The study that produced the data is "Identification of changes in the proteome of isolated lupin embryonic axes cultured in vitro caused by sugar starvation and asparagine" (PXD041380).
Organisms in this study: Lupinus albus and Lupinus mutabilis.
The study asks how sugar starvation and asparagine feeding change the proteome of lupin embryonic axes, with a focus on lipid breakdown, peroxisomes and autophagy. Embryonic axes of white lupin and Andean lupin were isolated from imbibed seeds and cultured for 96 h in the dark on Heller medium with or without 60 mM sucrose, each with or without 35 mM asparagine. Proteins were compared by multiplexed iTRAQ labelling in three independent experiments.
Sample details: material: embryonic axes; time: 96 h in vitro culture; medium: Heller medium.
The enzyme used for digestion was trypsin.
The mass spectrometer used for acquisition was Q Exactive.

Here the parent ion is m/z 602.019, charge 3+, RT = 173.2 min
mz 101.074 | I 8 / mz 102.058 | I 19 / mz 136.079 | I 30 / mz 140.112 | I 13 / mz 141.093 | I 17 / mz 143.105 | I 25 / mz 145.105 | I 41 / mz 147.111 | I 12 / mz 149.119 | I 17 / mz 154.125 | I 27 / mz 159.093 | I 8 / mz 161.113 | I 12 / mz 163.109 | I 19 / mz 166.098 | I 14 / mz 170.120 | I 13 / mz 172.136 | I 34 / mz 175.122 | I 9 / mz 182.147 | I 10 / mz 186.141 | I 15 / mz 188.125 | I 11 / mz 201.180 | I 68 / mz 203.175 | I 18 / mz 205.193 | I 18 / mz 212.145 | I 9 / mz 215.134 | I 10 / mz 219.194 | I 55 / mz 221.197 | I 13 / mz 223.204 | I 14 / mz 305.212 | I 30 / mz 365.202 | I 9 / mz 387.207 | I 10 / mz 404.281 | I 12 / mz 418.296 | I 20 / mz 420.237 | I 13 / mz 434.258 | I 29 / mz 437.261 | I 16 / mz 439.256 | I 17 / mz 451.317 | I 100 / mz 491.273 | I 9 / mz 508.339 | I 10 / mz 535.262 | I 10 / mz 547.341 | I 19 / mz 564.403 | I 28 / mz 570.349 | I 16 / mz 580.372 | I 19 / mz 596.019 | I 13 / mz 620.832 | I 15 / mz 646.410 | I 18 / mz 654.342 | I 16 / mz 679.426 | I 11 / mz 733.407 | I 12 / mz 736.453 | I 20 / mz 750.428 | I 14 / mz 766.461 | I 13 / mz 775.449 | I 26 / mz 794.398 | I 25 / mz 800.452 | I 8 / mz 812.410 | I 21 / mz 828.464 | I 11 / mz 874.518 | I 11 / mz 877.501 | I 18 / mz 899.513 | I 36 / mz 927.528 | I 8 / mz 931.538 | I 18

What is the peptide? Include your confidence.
{"(itraq8)-ELVEVGHGDLK(itraq8)": "secure"}

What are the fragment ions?
305.21 cleaved tag, 434.26 b1+, 437.26 y5++, 451.32 y1+, 547.34 b2+, 564.40 y2+, 596.02 prec-H2O+++, 620.83 b9++, 646.41 b3+, 679.43 y3+, 736.45 y4+, 775.45 b4+, 874.52 b5+, 931.54 b6+